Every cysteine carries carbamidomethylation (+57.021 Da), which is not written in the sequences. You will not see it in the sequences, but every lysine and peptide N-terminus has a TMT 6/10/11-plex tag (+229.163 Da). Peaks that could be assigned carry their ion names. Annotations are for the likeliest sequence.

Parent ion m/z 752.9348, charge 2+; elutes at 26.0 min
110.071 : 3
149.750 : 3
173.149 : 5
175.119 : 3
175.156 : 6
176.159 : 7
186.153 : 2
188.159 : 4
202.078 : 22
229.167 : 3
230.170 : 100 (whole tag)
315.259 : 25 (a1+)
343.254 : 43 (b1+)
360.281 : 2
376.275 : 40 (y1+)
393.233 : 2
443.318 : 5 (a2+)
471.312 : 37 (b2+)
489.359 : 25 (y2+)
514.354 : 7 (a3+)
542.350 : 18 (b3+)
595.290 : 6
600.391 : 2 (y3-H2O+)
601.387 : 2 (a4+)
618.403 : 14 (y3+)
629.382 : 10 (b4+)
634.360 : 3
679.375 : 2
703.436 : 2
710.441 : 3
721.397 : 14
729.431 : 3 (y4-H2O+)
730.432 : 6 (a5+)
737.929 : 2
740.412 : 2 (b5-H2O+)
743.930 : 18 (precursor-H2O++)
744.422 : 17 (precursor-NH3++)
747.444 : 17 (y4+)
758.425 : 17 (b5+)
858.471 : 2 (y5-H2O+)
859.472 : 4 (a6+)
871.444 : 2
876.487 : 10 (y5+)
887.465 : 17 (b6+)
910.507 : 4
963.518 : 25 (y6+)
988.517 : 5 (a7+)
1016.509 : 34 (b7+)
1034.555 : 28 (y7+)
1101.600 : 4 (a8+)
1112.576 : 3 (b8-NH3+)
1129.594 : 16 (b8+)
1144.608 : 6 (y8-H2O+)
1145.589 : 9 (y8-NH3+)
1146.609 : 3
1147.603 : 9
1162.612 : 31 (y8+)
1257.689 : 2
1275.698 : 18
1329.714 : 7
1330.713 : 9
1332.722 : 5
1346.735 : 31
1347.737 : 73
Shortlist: {"LQASEEELK": "very high, 99%"}
Precursor mass error: +0.0 ppm; Matched intensity: 70%; Bonds covered: 8 of 8; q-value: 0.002; Measured neutral mass: 1503.855 Da; Stretches of unproven order: none

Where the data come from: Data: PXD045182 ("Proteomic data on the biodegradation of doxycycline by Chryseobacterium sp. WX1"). The sample analysed here came from Chryseobacterium sp. P567. Recorded for this sample: strain: WX1; material: cells; time: 24 h; medium: doxycycline degradation medium. Peptides were generated by digestion with trypsin. Which instrument and fragmentation? Orbitrap Exploris 480 and HCD.